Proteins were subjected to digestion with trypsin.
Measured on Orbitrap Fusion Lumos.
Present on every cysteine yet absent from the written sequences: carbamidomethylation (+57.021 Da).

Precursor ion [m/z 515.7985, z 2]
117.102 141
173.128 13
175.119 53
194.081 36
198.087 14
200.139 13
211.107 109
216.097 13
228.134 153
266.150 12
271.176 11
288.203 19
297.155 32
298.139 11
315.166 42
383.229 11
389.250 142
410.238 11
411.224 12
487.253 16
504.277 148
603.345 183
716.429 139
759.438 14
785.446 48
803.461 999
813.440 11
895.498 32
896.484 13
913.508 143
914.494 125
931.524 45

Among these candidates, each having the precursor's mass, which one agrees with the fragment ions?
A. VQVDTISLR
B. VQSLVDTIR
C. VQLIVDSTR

Best fit: B
Ion matches (b and y): 5 for A, 10 for B and 4 for C.

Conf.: 99%
Fragment matches: 175.119 y_1, 288.203 y_2, 389.250 y_3, 504.277 y_4, 603.345 y_5, 716.429 y_6, 803.461 y_7, 931.524 y_8, 228.134 b_2, 315.166 b_3, 271.176 y_2-NH3, 487.253 y_4-NH3, 785.446 y_7-H2O, 913.508 y_8-H2O, 914.494 y_8-NH3, 211.107 b_2-NH3, 297.155 b_3-H2O, 298.139 b_3-NH3, 410.238 b_4-H2O, 411.224 b_4-NH3, 200.139 a_2, 198.087 internal QS-H2O, 216.097 internal QS